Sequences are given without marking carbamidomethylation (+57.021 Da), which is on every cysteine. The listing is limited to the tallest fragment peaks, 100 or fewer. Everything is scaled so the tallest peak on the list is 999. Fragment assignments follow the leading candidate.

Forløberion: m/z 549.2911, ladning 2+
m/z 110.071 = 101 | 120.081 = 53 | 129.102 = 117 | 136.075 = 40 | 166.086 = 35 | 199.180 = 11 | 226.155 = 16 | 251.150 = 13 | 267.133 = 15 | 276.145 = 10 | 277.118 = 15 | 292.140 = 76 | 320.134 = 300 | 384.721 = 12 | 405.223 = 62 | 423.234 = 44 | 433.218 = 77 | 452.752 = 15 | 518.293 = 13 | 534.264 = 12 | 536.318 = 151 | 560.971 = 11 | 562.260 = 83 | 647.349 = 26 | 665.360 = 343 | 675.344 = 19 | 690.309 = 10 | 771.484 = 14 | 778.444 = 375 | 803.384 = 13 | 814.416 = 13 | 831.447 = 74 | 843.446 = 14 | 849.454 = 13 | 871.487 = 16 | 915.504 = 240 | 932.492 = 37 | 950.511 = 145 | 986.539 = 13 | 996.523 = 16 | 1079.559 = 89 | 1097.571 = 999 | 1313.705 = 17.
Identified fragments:
mz,ion
110.071,immonium H
120.081,immonium F
166.086,y1
251.150,internal HL
267.133,y2
292.140,a3
320.134,b3
405.223,y3-H2O
423.234,y3
433.218,b4
534.264,a5
536.318,y4
562.260,b5
647.349,y5-H2O
665.360,y5
675.344,b6
778.444,y6
814.416,b7-NH3
831.447,b7
915.504,y7
932.492,b8
986.539,y8
1097.571,precursor
Putative peptide: (-17.03)-QAHLELRTF 99%
Modified residues: cyclisation to pyroglutamate on the N-terminus
Molecular formula: C50H76N14O14
Calculated monoisotopic mass: 1096.5665 Da
Precursor mass error: +1.0 ppm
Share of listed intensity explained: 84%
Bonds covered: 8 of 8
Source protein: Cell division cycle 5-like protein (CDC5L, Q99459)
Protein positions: 744-752
Measured neutral mass: 1096.568 Da
Residues the ladder does not order: none

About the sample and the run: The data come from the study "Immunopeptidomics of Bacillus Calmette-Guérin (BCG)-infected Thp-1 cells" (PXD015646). Peptides analyzed as is, no protease digest. MS instrument: Orbitrap Fusion Lumos.